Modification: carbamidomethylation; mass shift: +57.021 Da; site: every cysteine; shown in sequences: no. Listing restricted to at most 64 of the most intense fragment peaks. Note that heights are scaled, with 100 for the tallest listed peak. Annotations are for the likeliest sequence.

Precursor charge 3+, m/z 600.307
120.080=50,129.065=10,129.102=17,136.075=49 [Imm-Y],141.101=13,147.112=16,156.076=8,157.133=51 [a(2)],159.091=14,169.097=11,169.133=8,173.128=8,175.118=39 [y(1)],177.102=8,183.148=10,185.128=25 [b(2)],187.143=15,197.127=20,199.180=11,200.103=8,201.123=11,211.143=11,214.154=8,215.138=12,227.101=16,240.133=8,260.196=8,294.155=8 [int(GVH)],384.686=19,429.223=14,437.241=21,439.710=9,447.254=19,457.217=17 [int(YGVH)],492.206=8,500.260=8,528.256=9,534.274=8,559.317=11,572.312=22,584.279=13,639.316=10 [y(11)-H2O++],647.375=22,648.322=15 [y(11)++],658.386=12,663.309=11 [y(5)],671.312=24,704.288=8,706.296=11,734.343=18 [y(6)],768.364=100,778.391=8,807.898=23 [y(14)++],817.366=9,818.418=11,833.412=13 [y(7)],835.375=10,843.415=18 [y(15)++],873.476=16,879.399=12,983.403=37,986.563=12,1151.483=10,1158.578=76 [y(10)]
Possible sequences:
* LAYGVHPVEVAEEVMR	99%
Modified residues: none
Chemical formula: C80H127N21O24S
Monoisotopic mass: 1797.9084 Da
Share of listed intensity explained: 33%
Cleavages seen: 8 of 15
Species: Mus musculus
Probably co-isolated: ITLSQVGDVLR [z=2] - b(2) 215.14, y(5) 559.32, y(6) 658.39, y(8) 873.48, y(9) 986.56

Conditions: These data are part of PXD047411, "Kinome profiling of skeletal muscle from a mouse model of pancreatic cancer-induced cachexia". The material is from Mus musculus. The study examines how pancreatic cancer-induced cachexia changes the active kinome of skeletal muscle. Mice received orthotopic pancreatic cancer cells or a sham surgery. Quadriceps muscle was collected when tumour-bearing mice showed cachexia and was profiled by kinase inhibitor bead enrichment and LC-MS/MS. Enzyme used for proteolysis: trypsin. Precursors were fragmented using HCD; instrument: Q Exactive HF.